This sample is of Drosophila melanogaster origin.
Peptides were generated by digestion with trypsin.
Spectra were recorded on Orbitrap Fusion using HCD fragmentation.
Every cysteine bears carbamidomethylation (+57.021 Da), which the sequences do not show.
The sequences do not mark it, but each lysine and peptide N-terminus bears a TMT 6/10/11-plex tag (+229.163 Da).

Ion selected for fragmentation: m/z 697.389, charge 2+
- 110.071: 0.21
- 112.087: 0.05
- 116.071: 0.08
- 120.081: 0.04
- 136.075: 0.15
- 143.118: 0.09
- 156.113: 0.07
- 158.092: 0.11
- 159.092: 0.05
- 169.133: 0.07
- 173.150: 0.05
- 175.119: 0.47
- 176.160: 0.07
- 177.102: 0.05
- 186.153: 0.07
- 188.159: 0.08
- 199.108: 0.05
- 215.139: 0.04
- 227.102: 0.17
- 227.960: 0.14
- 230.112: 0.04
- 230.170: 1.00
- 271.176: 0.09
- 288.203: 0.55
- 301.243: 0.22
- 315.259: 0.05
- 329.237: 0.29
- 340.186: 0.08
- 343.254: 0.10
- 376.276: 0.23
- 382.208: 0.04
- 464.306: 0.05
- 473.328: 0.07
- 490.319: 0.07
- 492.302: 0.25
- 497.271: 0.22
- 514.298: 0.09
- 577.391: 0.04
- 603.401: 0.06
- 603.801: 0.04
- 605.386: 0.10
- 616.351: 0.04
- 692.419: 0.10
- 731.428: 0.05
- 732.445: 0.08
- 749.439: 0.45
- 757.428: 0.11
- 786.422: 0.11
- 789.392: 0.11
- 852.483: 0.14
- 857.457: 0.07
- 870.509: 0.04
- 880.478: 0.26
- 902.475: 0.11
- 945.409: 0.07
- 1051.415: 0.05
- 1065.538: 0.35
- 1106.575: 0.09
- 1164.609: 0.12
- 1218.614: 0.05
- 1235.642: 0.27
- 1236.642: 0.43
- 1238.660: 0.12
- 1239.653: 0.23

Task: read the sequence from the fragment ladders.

With a charge of 2+, the precursor at m/z 697.389 amounts to 1392.763 Da as a neutral molecule.

For the y series, read from the C-terminus and start from water plus a proton (19.018):
y1 175.119: +156.101 = R
y2 288.203: +113.084 = L/I
y4 514.298: +226.095 = a gap that fits E + P (order open)
y 789.392: +275.094 = a gap that fits M(+15.99) + Q (order open)
y 902.475: +113.083 = L/I
y 1065.538: +163.063 = Y
End of the y ladder to MH+: 328.23 = V with the terminal +229.16

Starting from a proton (1.007), the b series reads from the N-terminus:
b1 329.237: +328.230 = V with the terminal +229.16
b2 492.302: +163.065 = Y
b3 605.386: +113.084 = L/I
b4 692.419: +87.033 = S
b5 749.439: +57.020 = G
b6 880.478: +131.039 = M
b8 1106.575: +226.097 = a gap that fits E + P (order open)
Delta mass, final b ion to full peptide (MH+ minus water): 269.19 = a gap that fits L/I + R (order open)

So far the sequence reads VYLSGM{226.097}LR, with masses in place of the unread parts. Leu and Ile weigh the same, so both are written L.

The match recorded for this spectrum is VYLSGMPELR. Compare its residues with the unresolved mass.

PE accounts for the 226.097 gap (calc. 226.095).
Peptide mass: 1392.764 Da (calculated).

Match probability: 99%
Annotated peaks:
Imm-R-NH3	112.087
Imm-Y	136.075
y1-NH3	158.092
y1	175.119
int(PE-CO)	199.108
int(PE)	227.102
whole tag	230.170
y2-NH3	271.176
y2	288.203
a1	301.243
b1	329.237
int(PEL)	340.186
a2	464.306
b2	492.302
y4-NH3	497.271
y4	514.298
a3	577.391
b3	605.386
b4	692.419
b5-H2O	731.428
b5	749.439
y7	789.392
a6	852.483
b6	880.478
y8	902.475
y9	1065.538
b8	1106.575